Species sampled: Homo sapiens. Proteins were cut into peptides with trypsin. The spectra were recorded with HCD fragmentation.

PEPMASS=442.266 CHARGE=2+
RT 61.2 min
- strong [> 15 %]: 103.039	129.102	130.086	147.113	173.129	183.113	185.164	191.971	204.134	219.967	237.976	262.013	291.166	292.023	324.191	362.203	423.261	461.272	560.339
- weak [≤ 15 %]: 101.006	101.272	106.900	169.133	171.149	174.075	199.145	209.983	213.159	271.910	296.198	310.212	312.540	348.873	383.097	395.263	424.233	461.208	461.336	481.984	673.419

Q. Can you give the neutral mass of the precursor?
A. Evaluating 2 × (m/z − 1.00728) gives 882.517 Da.

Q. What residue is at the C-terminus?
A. It is lysine (K).

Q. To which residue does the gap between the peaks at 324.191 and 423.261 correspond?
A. A residue mass of 99.068, that of valine (V), matches the observed gap of 99.070.

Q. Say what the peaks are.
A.
147.113  y(1) +K
204.134  y(2) +G
291.166  y(3) +S
362.203  y(4) +A
461.272  y(5) +V
560.339  y(6) +V
673.419  y(7) +I
324.191  b(3) +(pyro)-QVI
423.261  b(4) +V
129.102  y(1)-H2O
130.086  y(1)-NH3
183.113  a(2)
296.198  a(3)
395.263  a(4)
171.149  int VV-CO
185.164  int VI-CO
199.145  int VV
213.159  int VI

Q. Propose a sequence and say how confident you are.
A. (pyro)-QVIVVASGK
Estimated confidence: very high, 99%
Lower-ranked matches: none in contention

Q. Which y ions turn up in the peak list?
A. y1, y2, y3, y4, y5, y6 and y7.

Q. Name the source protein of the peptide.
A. Iron-sulfur cluster transfer protein NUBPL (NUBPL, Q8TB37), residues 68 to 76.

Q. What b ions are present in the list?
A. b3 and b4.

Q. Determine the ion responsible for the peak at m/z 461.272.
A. The ion observed at m/z 461.272 is y(5). It represents the last 5 residues (VASGK), charge 1+.